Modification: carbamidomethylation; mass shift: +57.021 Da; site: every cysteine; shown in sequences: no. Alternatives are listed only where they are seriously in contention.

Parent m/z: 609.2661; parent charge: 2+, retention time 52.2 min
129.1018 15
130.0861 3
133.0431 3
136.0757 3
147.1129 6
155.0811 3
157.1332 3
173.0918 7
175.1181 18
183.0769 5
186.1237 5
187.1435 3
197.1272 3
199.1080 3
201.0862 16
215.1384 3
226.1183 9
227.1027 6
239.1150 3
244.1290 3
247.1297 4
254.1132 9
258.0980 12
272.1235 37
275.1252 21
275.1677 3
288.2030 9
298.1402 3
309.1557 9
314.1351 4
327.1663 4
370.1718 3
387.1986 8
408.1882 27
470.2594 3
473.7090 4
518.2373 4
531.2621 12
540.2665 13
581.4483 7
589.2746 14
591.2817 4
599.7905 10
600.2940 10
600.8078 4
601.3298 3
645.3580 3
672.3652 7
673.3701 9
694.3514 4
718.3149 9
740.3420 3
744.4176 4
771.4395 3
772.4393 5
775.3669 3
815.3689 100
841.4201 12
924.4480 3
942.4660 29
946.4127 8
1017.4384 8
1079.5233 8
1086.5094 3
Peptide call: EAAMPEAMPDR
Chance of being right: 99%
Modified residues: none
Chemical formula: C49H80N14O18S2
Monoisotopic mass: 1216.5216 Da
Error: -3.3 ppm
Cleavages seen: 8 of 10
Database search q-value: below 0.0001
Fragment assignments:
- 173.0918: a2
- 175.1181: y1
- 183.0769: b2-H2O
- 199.1080: internal PE-CO
- 201.0862: b2
- 227.1027: internal PE
- 244.1290: a3
- 254.1132: b3-H2O
- 272.1235: b3
- 298.1402: internal PEA
- 370.1718: y3-NH3
- 387.1986: y3
- 408.1882: y7++
- 473.7090: y8++
- 518.2373: y4
- 589.2746: y5
- 718.3149: y6
- 815.3689: y7
- 946.4127: y8
- 1017.4384: y9

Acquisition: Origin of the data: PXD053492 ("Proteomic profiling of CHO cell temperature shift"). This sample is of Cricetulus griseus origin. Experimental condition: strain: CHO-K1 (monoclonal antibody producing); material: cells; medium: SFM-II; treatment: 37 °C (no shift). Proteolysis: trypsin. MS/MS on Orbitrap Eclipse, fragmentation by HCD.